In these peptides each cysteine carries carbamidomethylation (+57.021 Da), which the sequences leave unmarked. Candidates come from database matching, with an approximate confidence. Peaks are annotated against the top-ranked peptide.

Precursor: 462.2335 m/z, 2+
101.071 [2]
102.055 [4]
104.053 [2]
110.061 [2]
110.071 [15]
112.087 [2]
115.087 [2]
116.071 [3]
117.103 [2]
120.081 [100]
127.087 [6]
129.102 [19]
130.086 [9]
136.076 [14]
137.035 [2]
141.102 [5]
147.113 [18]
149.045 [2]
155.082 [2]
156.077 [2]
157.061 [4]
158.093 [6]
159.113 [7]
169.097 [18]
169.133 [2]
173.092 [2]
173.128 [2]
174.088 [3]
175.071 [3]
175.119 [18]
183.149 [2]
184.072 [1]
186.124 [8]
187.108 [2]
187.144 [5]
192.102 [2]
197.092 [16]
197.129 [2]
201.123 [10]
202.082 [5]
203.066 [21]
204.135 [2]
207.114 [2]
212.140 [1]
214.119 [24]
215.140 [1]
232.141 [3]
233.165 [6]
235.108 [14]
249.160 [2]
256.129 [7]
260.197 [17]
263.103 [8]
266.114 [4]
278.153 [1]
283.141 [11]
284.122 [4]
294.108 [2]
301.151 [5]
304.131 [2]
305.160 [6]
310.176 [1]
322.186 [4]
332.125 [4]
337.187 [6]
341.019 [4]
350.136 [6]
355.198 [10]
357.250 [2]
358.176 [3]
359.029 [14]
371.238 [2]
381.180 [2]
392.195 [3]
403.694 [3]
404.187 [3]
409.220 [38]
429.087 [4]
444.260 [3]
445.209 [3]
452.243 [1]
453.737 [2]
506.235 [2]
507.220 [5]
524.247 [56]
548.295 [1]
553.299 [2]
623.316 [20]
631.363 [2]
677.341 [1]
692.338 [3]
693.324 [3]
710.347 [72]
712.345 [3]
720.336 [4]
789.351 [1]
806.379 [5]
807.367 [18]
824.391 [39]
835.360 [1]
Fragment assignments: 112.087 = imm. R-NH3; 120.081 = imm. F; 158.093 = y1-NH3; 159.113 = int(SV-CO); 169.097 = int(SV-H2O); 174.088 = int(NS-CO); 175.071 = int(DS-CO); 175.119 = y1; 184.072 = int(NS-H2O); 186.124 = a2; 187.108 = int(SV); 197.092 = b2-NH3; 202.082 = int(NS); 203.066 = int(DS); 207.114 = int(SF-CO); 214.119 = b2; 235.108 = int(SF); 283.141 = b3-H2O; 284.122 = b3-NH3; 301.151 = b3; 305.160 = y2-NH3; 322.186 = y2; 332.125 = int(DSF-H2O); 350.136 = int(DSF); 392.195 = y3-NH3; 403.694 = y7-H2O^2; 404.187 = y7-NH3^2; 409.220 = y3; 506.235 = y4-H2O; 507.220 = y4-NH3; 524.247 = y4; 623.316 = y5; 692.338 = y6-H2O; 693.324 = y6-NH3; 710.347 = y6; 806.379 = y7-H2O; 807.367 = y7-NH3; 824.391 = y7
Best candidate: VNSVDSFR - 99%
Monoisotopic mass: 922.4508 Da
Precursor mass error: +1.7 ppm
Explained intensity: 67%
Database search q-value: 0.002
Measured neutral mass: 922.452 Da
Termini: one end was not made by the enzyme

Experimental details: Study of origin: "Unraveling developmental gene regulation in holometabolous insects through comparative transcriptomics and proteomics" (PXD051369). Biological source: Bombyx mori. Sample conditions: material: whole animal; time: egg, freshly laid (white); stage: egg. Digestion protease: trypsin. For these measurements the instrument was Orbitrap Exploris 480 and fragmentation was done by HCD.